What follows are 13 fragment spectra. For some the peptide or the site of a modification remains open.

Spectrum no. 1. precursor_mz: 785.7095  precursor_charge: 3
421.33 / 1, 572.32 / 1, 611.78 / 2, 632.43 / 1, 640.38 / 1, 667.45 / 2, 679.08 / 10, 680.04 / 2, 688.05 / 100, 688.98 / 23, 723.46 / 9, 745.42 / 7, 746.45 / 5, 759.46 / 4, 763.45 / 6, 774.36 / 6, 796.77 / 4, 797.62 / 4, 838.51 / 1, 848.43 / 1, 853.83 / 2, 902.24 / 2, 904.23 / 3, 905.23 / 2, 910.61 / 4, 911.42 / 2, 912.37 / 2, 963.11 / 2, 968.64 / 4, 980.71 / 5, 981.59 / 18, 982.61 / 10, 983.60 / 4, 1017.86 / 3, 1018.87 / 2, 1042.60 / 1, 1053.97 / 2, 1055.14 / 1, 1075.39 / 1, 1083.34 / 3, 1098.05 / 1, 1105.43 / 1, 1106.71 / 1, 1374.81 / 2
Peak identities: 688.05: y12^2; 981.59: b8; 679.08: y12-18^2; 982.61: b8 13C; 723.46: y13^2; 910.61: b7; 904.23: y16^2; 1083.34: y19^2; 1017.86: y18^2; 911.42: b7 13C
What it could be:
1. (+43.01)-FMVQTIFAPPNTSDMEAVWK, probability 0.35

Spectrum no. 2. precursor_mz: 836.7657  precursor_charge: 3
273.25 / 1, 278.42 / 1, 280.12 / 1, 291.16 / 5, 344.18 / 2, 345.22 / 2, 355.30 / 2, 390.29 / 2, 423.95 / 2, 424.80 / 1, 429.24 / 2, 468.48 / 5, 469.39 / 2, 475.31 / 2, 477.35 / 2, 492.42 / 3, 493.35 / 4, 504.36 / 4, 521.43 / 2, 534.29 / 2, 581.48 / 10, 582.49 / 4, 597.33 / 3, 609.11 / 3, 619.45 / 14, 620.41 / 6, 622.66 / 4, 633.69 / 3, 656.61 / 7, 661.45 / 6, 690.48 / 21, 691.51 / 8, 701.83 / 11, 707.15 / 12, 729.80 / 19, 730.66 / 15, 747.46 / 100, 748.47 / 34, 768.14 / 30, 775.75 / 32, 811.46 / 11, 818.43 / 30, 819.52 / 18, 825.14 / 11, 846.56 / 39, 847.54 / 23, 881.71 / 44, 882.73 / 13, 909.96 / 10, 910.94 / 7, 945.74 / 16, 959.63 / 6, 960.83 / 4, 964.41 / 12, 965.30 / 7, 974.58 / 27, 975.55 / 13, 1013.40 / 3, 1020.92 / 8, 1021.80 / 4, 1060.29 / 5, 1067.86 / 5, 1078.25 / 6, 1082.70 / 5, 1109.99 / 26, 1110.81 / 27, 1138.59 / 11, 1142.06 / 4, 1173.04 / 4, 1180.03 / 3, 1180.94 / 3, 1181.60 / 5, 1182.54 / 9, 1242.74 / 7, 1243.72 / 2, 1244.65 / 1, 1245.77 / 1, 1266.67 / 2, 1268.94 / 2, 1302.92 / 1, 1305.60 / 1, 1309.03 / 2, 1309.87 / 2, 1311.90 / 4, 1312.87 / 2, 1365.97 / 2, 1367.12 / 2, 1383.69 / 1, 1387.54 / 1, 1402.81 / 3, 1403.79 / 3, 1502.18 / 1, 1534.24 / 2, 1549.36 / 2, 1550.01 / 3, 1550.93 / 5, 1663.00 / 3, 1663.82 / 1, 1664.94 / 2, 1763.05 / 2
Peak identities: 747.46: y8; 881.71: b14^2; 846.56: y9; 748.47: y8 13C; 775.75: b12^2; 768.14: y14^2; 974.58: b8; 1109.99: b19^2; 847.54: y9 13C; 690.48: y7; 945.74: b16^2; 619.45: y6; 975.55: b8 13C; 964.41: y17^2; 701.83: b11^2; 811.46: b7; 581.48: b5; 909.96: b15^2; 691.51: y7 13C; 1242.74: b10; 620.41: y6 13C; 959.63: y10; 1060.29: b18^2; 468.48: b4; 1181.60: b21^2; 960.83: y10 13C; 582.49: b5 13C; 504.36: y5; 1402.81: b11; 1403.79: b11 13C; 1550.01: b12; 1663.00: b13; 1243.72: b10 13C; 355.30: b3; 469.39: b4 13C; 1266.67: y12; 390.29: y4; 1663.82: b13 13C
What it could be:
1. IIQLLDDYPK(+43.01)C(+57.02)FIVGADNVGSK, probability 0.90
Monoisotopic mass: 2507.2730 Da | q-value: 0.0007

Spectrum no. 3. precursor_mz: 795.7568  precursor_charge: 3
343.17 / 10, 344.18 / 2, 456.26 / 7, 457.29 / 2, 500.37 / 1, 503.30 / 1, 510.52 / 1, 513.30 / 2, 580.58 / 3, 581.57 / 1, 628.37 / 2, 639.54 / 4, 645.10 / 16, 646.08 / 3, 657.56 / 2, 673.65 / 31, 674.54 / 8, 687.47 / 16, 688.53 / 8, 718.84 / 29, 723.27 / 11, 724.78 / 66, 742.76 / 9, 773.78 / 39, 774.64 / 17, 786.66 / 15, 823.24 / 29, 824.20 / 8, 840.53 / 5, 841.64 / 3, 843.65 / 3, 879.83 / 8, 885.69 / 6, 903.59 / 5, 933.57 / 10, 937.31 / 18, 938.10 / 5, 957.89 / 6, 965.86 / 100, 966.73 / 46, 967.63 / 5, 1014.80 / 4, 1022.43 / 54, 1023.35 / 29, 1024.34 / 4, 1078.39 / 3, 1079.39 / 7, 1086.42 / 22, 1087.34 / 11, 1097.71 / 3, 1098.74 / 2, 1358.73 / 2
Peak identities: none
What it could be: no confident match

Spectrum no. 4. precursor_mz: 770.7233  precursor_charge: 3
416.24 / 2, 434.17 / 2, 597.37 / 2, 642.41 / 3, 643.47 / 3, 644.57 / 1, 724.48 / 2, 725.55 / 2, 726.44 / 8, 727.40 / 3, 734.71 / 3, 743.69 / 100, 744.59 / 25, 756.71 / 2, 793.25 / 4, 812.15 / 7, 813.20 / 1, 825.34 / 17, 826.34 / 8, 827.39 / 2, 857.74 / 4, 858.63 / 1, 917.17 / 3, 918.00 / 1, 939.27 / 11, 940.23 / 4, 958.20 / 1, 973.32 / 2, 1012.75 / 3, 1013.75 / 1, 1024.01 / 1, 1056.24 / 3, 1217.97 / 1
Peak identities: 743.69: y13^2; 825.34: b7; 939.27: y16^2; 826.34: b7 13C; 726.44: b6; 793.25: y14^2; 857.74: y15^2; 727.40: b6 13C; 1012.75: y17^2; 734.71: y13-18^2; 1056.24: y18^2; 416.24: b4-18; 724.48: y6; 597.37: b5
What it could be:
1. (+43.01)-GVSFYEVPPHLFAVADTVYR, probability 0.40

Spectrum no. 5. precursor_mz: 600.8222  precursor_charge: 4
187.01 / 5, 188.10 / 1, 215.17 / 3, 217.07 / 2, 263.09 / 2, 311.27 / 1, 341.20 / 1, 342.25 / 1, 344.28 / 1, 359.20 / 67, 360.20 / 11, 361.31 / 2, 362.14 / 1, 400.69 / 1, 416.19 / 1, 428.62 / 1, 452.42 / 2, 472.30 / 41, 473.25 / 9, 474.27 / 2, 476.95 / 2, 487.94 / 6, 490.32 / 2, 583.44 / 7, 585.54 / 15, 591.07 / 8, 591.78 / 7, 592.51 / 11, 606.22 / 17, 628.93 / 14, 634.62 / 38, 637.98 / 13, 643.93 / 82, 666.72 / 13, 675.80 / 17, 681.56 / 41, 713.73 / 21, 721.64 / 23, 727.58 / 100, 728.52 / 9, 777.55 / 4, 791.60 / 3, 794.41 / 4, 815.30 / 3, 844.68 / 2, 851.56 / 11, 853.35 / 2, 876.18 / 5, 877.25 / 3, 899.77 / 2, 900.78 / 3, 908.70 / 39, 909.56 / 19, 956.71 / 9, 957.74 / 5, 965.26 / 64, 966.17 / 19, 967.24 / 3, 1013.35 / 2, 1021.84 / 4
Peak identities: 643.93: b15^3; 359.20: y3; 965.26: b15^2; 681.56: b16^3; 472.30: y4; 908.70: b14^2; 721.64: y11^2 or b11-18^2; 713.73: y17^3 or b17^3; 606.22: b14^3; 585.54: y5; 360.20: y3 13C; 851.56: b13^2; 794.41: b12^2; 1021.84: b16^2; 263.09: b2; 490.32: b4
What it could be:
1. FDVQLKDLE(+57.02)KWQNNLLPSR, probability 0.30
2. FDVQLKDLEK(+57.02)WQNNLLPSR, probability 0.25
3. FDVQLK(+57.02)DLEKWQNNLLPSR, probability 0.10
4. FDVQLKD(+57.02)LEKWQNNLLPSR, probability 0.05
The doubt is over which residue is modified.

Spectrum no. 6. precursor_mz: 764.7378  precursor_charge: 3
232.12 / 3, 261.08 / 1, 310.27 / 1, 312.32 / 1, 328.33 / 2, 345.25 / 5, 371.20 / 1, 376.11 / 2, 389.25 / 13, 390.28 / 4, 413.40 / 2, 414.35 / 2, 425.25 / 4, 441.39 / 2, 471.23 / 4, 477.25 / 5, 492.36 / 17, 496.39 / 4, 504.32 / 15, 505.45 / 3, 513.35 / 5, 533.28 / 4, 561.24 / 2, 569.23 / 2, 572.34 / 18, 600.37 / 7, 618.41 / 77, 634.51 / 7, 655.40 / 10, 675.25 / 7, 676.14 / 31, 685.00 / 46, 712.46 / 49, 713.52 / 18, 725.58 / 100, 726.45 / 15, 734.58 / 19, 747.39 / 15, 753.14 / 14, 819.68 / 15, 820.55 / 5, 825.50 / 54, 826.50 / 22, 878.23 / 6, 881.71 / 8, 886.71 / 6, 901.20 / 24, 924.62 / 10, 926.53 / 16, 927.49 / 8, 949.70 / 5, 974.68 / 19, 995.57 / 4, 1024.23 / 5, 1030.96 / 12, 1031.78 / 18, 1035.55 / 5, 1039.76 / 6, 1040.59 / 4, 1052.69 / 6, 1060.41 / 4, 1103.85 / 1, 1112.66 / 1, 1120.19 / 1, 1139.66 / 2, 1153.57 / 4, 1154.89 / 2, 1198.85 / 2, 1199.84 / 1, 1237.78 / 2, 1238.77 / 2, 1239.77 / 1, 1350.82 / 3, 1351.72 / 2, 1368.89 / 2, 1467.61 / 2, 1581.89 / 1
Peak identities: 725.58: b14-18^2; 618.41: y11-18^2; 825.50: y7; 712.46: y6; 685.00: b13^2; 676.14: b13-18^2; 901.20: b17^2; 826.50: y7 13C; 974.68: b18^2; 734.58: b14^2; 713.52: y6 13C; 492.36: y4; 926.53: b9; 819.68: b16^2; 753.14: y14-18^2; 1030.96: b19^2; 655.40: y5; 924.62: y8; 881.71: y16-18^2; 927.49: b9 13C; 634.51: b12^2; 1052.69: y20-18^2; 1024.23: y19-18^2; 345.25: y3; 513.35: b5; 1153.57: b11; 232.12: y2; 1350.82: b13-18; 413.40: y7^2; 1139.66: y10
What it could be:
1. (+57.02)-LGDAVEQGVINNTVLGYFIGR, probability 0.55
2. LGD(+57.02)AVEQGVINNTVLGYFIGR, probability 0.10
The doubt is over which residue is modified.

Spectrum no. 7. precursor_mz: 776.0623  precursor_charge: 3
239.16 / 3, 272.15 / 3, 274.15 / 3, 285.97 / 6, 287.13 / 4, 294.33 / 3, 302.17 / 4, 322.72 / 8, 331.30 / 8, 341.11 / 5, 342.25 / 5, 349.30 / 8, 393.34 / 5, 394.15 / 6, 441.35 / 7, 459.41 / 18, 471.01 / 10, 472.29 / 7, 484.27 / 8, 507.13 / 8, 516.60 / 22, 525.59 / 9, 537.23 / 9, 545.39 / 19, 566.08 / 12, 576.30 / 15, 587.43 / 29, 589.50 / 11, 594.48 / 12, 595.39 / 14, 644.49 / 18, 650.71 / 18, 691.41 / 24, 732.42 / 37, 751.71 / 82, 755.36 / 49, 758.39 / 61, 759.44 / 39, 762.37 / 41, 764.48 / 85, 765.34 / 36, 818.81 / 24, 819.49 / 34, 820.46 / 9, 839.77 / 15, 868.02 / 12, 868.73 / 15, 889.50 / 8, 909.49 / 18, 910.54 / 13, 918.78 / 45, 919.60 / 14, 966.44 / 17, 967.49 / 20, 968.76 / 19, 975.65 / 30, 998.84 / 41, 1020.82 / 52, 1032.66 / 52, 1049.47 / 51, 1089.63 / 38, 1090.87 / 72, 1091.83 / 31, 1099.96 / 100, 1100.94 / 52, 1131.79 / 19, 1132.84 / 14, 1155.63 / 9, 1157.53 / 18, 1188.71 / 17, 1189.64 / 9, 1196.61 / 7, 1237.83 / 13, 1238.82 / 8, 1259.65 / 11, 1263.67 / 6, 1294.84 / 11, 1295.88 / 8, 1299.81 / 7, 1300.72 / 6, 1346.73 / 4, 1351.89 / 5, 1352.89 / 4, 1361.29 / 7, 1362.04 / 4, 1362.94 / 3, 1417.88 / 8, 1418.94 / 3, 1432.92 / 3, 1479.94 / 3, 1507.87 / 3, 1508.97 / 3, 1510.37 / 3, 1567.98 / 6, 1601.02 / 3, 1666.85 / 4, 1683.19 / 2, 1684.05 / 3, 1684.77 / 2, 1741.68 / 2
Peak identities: none
What it could be: no reliable match

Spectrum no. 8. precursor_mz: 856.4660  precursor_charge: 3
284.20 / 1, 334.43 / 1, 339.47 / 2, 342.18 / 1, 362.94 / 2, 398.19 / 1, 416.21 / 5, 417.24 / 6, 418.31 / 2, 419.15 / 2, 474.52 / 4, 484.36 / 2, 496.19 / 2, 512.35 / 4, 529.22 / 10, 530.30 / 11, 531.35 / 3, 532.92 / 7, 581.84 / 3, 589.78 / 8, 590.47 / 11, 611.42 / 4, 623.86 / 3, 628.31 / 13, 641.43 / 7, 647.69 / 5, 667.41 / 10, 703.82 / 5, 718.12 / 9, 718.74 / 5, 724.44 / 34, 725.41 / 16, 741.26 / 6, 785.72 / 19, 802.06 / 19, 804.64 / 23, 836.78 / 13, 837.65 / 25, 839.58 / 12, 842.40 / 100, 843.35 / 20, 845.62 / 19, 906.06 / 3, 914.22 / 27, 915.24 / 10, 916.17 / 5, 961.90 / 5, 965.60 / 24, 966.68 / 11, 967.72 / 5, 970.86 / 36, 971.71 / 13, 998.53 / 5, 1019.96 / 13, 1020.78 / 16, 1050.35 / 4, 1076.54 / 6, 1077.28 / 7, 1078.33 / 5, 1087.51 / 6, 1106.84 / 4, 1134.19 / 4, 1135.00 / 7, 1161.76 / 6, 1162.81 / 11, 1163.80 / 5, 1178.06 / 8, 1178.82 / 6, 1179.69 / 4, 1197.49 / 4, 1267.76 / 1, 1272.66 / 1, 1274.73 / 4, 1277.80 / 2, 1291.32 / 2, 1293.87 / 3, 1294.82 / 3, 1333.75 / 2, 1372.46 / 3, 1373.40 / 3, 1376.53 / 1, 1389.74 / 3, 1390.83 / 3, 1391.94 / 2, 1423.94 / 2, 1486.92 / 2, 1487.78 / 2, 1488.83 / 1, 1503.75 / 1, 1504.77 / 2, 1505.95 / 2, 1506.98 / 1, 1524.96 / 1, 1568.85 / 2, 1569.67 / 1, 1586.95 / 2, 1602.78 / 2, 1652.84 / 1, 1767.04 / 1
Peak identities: 970.86: y16^2; 724.44: y6; 914.22: y15^2; 837.65: y7; 965.60: y8; 785.72: y13^2 or y20^3; 802.06: b14^2; 725.41: y6 13C; 1019.96: y17^2 or b18^2; 628.31: b6; 966.68: y8 13C; 530.30: y4; 529.22: b5; 667.41: y5; 718.12: y18^3 or b19^3; 589.78: y10^2; 532.92: y9^2; 417.24: y3; 416.21: b4; 998.53: b9; 703.82: y12^2; 1134.19: y19^2; 512.35: y4-18; 1274.73: b11; 1389.74: b12; 531.35: y4 13C; 418.31: y3 13C; 1503.75: b13
What it could be:
1. (+43.01)-GISDLVLKEYLDNVQLGHILER, probability 0.85
Monoisotopic mass: 2566.3755 Da | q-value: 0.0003

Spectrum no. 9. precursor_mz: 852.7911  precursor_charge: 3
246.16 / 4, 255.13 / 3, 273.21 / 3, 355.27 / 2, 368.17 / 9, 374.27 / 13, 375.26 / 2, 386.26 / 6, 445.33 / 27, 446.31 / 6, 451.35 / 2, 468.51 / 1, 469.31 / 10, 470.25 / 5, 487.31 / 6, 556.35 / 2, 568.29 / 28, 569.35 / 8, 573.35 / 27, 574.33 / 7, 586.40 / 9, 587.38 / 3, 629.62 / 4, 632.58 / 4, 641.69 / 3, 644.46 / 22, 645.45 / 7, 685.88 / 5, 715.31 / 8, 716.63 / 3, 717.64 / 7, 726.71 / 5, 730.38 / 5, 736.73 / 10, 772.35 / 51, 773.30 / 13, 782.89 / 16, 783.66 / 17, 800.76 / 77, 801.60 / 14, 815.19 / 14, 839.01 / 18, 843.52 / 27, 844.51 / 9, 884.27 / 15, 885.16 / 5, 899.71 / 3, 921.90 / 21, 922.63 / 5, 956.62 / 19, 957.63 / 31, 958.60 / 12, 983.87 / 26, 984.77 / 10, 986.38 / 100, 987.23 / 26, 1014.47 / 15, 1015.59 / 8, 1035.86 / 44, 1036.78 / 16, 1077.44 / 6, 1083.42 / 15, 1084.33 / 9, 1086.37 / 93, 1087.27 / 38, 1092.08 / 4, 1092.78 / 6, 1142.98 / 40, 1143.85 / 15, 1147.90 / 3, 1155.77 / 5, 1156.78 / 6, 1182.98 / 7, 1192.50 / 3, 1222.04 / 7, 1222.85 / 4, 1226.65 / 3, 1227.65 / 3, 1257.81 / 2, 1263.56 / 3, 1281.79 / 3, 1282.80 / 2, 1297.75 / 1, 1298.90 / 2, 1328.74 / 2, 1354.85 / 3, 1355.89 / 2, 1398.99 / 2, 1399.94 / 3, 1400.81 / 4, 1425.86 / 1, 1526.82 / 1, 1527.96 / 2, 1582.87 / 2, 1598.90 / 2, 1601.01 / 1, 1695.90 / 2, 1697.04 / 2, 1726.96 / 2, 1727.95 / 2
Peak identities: 986.38: y19^2; 1086.37: y21^2; 800.76: y16^2; 772.35: y7 or y15^2; 1035.86: y20^2; 1142.98: y22^2; 568.29: b6-18; 445.33: y4; 573.35: y5; 843.52: y8; 983.87: b20-18^2; 644.46: y6; 921.90: y18^2; 956.62: y9; 1014.47: b10; 884.27: b18-18^2; 1083.42: b22-18^2; 374.27: y3; 736.73: y14^2; 469.31: b5-18; 368.17: b4-18; 586.40: b6; 569.35: b6-18 13C; 715.31: b7; 1015.59: b10 13C; 574.33: y5 13C; 645.45: y6 13C; 386.26: b4; 446.31: y4 13C; 487.31: b5; 1156.78: y11; 685.88: y13^2; 629.62: y12^2; 1400.81: b14; 1092.08: b22^2; 246.16: y2; 587.38: b6 13C; 255.13: b3-18; 273.21: b3; 1281.79: b13-18; 1282.80: b13-18 13C; 375.26: y3 13C; 1257.81: y12
What it could be:
1. (+43.01)-AGTLTVEELGATLTSLLAQAQAQAR, probability 0.90
Monoisotopic mass: 2555.3555 Da | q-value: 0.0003

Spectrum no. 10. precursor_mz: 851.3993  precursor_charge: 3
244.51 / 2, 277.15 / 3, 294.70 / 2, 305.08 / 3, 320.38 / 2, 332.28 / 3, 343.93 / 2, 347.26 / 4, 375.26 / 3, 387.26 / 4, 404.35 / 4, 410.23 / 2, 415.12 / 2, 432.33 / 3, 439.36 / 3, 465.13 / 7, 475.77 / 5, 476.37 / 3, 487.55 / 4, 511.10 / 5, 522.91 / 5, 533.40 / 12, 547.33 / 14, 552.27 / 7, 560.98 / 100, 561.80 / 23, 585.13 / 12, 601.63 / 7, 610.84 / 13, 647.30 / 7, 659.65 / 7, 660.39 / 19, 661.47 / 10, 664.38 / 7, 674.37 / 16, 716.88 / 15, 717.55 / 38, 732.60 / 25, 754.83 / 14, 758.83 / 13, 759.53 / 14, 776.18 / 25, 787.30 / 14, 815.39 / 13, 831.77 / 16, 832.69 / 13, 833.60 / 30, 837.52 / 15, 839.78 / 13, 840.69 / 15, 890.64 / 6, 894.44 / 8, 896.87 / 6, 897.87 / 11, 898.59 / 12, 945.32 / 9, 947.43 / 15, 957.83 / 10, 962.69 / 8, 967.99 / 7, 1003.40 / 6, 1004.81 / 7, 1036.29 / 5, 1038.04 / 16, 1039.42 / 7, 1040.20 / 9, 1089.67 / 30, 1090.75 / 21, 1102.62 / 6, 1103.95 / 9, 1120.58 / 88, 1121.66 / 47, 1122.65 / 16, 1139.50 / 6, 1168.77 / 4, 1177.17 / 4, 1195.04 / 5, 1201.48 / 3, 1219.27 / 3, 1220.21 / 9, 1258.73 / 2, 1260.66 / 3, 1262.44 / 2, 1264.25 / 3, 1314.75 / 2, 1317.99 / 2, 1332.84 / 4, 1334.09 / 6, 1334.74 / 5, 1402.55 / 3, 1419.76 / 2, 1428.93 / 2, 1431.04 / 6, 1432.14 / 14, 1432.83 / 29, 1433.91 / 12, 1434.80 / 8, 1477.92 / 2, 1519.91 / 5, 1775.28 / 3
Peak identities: 560.98: y9^2; 1120.58: y9; 1121.66: y9 13C; 1089.67: b10; 1432.83: b13; 732.60: y12^2; 776.18: y13^2; 1090.75: b10 13C; 660.39: b6; 947.43: y16^2; 716.88: b13^2; 759.53: b7; 547.33: b5; 839.78: y14^2; 585.13: b11-18^2; 1433.91: b13 13C; 533.40: y4; 897.87: y15^2; 661.47: b6 13C; 945.32: b17^2; 1103.95: y19^2; 894.44: y7; 647.30: y5-17; 664.38: y5; 1102.62: y9-18; 404.35: y3; 387.26: y3-17; 347.26: b3; 1177.17: y20^2; 476.37: b4
What it could be:
1. (+43.01)-GVFEAIVDQSPFVPEETMEEQK, probability 0.90
Monoisotopic mass: 2551.1788 Da | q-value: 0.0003

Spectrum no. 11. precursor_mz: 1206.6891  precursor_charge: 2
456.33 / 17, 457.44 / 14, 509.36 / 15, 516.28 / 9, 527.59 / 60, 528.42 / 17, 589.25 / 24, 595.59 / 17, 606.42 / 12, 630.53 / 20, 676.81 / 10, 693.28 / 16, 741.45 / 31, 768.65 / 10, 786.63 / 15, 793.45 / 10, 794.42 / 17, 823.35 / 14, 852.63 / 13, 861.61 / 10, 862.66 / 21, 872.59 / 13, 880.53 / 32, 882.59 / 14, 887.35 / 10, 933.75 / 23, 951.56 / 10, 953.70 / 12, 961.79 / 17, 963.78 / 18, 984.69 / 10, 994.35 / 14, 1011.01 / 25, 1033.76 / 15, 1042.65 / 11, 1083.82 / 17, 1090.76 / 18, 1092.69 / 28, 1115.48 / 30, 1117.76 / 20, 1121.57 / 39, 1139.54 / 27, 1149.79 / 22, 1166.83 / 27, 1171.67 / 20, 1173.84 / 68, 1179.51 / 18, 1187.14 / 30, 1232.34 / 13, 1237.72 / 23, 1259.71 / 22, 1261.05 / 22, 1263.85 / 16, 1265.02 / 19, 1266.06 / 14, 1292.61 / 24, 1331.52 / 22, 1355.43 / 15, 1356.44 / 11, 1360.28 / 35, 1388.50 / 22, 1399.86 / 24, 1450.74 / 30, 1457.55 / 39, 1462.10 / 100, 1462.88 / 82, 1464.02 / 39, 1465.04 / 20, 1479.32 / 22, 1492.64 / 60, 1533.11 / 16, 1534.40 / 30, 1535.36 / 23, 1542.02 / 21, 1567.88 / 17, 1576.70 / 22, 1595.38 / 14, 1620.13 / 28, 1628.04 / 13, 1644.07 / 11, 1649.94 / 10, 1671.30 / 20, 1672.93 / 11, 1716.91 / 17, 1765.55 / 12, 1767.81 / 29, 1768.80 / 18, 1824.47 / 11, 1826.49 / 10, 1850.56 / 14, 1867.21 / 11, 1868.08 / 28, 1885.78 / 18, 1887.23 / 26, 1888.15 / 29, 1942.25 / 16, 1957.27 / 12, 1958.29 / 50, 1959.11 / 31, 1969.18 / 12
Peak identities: 1462.10: y14; 527.59: y5; 880.53: b8; 741.45: y7; 1868.08: b18-18; 1620.13: y16; 1166.83: y11; 933.75: b9-18; 1149.79: b11; 862.66: b8-18; 528.42: y5 13C; 456.33: y4; 1533.11: y15; 1263.85: y12; 509.36: y5-18; 852.63: a8; 1957.27: b19; 951.56: b9; 793.45: b7
What it could be:
1. (+57.02)-ALSFLGFSAPTPIQALTLAPAIR, probability 0.40

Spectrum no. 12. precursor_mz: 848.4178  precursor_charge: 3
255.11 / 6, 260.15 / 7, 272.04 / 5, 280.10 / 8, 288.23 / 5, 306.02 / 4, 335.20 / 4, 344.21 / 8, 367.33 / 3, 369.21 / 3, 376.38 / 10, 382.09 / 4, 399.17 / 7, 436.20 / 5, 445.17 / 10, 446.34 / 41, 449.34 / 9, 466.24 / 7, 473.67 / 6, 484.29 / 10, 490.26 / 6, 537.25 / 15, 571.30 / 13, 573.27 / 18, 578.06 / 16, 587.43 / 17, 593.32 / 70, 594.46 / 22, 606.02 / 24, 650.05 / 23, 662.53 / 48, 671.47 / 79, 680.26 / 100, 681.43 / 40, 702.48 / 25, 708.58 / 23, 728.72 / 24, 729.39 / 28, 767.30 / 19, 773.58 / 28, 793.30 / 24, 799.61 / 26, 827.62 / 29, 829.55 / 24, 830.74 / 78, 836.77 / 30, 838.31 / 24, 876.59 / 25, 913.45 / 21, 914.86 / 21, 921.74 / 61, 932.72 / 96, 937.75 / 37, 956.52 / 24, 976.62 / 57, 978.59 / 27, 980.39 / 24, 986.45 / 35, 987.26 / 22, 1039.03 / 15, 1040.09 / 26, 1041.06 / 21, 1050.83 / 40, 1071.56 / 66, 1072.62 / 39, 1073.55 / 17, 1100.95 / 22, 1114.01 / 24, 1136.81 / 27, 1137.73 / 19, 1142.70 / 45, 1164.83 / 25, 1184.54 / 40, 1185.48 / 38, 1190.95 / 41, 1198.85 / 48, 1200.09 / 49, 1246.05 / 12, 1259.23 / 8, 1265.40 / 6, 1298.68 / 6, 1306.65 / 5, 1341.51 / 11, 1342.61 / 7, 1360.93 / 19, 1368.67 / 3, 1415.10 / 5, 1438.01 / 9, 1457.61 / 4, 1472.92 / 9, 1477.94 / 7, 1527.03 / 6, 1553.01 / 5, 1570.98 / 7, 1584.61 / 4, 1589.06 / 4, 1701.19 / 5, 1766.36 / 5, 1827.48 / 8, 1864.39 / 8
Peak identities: 680.26: y5 or b14^2; 932.72: b18^2; 671.47: b14-18^2; 593.32: y4; 1071.56: y8; 921.74: y16^2; 1198.85: b22^2; 1142.70: b21^2; 446.34: y3; 1184.54: y9; 1072.62: y8 13C; 1185.48: y9 13C; 986.45: y17^2; 1164.83: y21^2; 956.52: y7; 594.46: y4 13C; 1100.95: y19^2; 573.27: b6; 571.30: b12-18^2; 1341.51: b14-18; 445.17: b5; 1472.92: b15; 344.21: b4; 260.15: y2; 255.11: b3-18
What it could be:
1. (+43.01)-ATGATQQDANASSLLDIYSFWLK, probability 0.85
Monoisotopic mass: 2542.2340 Da | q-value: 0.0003

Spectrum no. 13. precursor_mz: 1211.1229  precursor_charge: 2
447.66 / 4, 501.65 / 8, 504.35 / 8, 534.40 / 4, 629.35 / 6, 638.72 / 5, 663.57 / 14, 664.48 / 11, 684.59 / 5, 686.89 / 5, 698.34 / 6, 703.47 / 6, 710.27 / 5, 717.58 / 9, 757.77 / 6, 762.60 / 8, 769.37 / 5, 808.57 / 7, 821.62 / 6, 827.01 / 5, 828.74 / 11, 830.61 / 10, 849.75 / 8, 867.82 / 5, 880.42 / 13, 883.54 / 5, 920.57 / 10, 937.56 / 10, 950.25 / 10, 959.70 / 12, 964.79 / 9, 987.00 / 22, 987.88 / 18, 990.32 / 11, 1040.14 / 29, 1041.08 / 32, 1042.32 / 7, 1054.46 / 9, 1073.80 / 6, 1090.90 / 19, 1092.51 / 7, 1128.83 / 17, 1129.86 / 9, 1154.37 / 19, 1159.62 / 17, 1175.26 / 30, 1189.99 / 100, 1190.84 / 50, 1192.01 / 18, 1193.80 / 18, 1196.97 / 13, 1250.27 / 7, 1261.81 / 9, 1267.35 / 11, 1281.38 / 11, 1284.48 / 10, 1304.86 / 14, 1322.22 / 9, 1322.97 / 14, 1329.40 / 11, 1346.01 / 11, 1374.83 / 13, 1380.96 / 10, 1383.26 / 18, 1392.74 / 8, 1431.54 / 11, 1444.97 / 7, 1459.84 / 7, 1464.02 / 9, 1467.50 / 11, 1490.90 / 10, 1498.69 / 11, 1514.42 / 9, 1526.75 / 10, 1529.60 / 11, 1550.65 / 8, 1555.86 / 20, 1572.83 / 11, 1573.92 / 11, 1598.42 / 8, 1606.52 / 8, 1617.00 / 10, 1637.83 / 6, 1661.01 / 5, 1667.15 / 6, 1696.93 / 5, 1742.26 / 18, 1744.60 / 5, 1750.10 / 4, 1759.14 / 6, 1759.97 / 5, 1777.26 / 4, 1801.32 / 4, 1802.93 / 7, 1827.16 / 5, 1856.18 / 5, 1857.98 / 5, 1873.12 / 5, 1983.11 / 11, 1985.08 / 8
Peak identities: 1040.14: y18^2; 1555.86: b14-17; 1154.37: y20^2; 1090.90: y10; 663.57: y5; 959.70: b8; 1573.92: b14 13C; 1572.83: b14; 1983.11: b18-17; 830.61: b15^2; 849.75: y7; 762.60: y6; 1444.97: y13-18; 1459.84: b13; 1759.14: b16; 1759.97: b16 13C
What it could be:
1. (+43.01)-AIDALREFNEEGALSVLQQFK, probability 0.25

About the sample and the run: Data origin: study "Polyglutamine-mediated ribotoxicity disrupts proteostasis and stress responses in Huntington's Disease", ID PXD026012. Species listed for the study: Homo sapiens and Mus musculus. Peptides were generated by digestion with trypsin. Fragment masses are of low resolution, good to about 0.5 m/z.